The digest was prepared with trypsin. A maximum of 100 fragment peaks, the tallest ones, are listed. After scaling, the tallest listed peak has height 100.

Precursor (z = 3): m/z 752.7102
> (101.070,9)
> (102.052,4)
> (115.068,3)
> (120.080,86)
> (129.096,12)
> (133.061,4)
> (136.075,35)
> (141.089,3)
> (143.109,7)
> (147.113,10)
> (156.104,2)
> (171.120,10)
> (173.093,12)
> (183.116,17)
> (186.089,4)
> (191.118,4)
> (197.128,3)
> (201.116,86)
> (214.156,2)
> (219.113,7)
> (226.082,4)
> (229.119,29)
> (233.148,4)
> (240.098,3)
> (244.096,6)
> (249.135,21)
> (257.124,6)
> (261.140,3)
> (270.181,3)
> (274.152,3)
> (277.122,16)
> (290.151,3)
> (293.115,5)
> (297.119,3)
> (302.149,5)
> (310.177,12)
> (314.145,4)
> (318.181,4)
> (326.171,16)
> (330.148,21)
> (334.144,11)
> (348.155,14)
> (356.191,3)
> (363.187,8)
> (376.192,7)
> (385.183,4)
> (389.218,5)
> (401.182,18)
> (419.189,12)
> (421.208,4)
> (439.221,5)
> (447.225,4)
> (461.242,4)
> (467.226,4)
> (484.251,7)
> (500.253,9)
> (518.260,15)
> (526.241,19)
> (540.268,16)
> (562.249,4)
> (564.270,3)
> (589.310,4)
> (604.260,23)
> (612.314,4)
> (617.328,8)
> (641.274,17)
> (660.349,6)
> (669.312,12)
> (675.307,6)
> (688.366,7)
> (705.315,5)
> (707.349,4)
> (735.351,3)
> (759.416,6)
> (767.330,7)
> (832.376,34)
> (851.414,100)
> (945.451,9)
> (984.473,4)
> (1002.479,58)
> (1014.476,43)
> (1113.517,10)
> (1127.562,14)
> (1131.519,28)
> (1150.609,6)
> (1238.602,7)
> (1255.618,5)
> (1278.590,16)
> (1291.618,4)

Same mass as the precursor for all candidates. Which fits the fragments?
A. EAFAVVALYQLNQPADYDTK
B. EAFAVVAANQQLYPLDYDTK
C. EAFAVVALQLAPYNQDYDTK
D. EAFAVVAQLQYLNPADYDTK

Answer: B
Totals of matched b and y ions: 9 for A, 12 for B, 9 for C and 9 for D.

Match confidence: confident
Ion assignments:
- immonium Q, 101.070
- immonium F, 120.080
- immonium Y, 136.075
- y1, 147.113
- a2, 173.093
- int(AN), 186.089
- int(AF-CO), 191.118
- int(AF), 219.113
- int(LD), 229.119
- int(QQ), 257.124
- int(AVV), 270.181
- int(AFA), 290.151
- int(ANQ), 314.145
- int(FAV), 318.181
- int(PLD), 326.171
- b3-H2O, 330.148
- b3, 348.155
- int(VAAN), 356.191
- y3, 363.187
- int(AANQ), 385.183
- int(AFAV), 389.218
- b4-H2O, 401.182
- b4, 419.189
- int(NQQL), 484.251
- b5-H2O, 500.253
- b5, 518.260
- int(PLDYD), 604.260
- b6, 617.328
- y5, 641.274
- b7, 688.366
- y7, 851.414
- b10-NH3, 984.473
- y8, 1014.476
- y9, 1127.562
- y10-NH3, 1238.602
- y10, 1255.618